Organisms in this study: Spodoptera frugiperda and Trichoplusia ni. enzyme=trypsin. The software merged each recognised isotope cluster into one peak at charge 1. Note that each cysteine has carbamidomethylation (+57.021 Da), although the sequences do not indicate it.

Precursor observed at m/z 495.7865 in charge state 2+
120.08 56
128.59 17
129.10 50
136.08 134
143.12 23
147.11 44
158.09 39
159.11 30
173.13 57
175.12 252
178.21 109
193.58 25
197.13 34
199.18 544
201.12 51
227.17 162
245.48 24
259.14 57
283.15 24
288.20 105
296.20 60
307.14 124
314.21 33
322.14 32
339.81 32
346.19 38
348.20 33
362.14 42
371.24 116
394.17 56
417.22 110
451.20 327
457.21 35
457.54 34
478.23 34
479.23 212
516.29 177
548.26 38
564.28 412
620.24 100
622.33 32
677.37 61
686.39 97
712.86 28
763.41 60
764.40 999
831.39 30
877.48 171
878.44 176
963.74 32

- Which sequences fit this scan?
  1) ILSILGSCK | 99%

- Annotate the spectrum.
  129.10 -> y1-H2O; 147.11 -> y1; 173.13 -> internal-LS-CO; 199.18 -> a2; 201.12 -> internal-LS; 227.17 -> b2; 296.20 -> b3-H2O; 307.14 -> y2; 314.21 -> b3; 394.17 -> y3; 451.20 -> y4; 564.28 -> y5; 677.37 -> y6; 764.40 -> y7; 877.48 -> y8

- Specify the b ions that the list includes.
  b2 and b3.

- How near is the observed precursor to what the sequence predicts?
  +0.5 ppm, based on a calculated m/z of 495.7863.

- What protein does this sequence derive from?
  Negative elongation factor B (LOC118266036, A0A2H1WV41, Spodoptera frugiperda), residues 453 to 461; the same sequence is also encoded elsewhere (other genes: 1).